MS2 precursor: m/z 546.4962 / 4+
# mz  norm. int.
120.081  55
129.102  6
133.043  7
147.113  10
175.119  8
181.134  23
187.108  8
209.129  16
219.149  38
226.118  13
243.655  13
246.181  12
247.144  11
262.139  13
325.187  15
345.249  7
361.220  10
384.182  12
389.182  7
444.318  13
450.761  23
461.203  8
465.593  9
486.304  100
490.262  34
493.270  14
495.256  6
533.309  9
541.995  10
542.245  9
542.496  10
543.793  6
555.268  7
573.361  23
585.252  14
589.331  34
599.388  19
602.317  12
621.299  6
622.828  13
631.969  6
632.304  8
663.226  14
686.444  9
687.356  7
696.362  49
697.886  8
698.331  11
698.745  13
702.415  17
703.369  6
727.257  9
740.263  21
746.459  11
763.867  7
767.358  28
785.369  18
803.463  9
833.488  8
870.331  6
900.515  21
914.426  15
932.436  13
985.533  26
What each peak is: 147.113 y1, 246.181 y2, 345.249 y3, 444.318 y4, 573.361 y5, 686.444 y6, 763.867 y14^2, 555.268 y15^3, 631.969 y17^3, 663.226 b11^2, 698.745 b12^2, 870.331 b15^2, 129.102 y1-H2O, 740.263 b13-H2O^2, 133.043 a1, 541.995 precursor-H2O^4, 542.245 precursor-NH3^4, 542.496 precursor-NH3^4 iso1, 632.304 y17^3 iso1
Best candidate: C(cam)EVMHGIEDSEATLEVVVK with a calcium ion in place of two protons (+37.947 Da); the site is not settled
Conf.: fairly high, 90%
Protein's organism: Homo sapiens

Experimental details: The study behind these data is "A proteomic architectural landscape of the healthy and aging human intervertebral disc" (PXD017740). Sample species: Homo sapiens. Spatial proteomics of human lumbar intervertebral discs from a young and an aged cadaver, sampling 11 locations (outer and inner annulus fibrosus, nucleus pulposus and transition zone) across three disc levels to build a reference proteome and describe age-related changes. Sample conditions: material: intervertebral disc; extract: 4M guanidine hydrochloride extract, tryptic peptides; fraction: high pH reversed-phase fraction 2. Cleaved with trypsin. MS instrument: Orbitrap Fusion Lumos | fragmentation: HCD.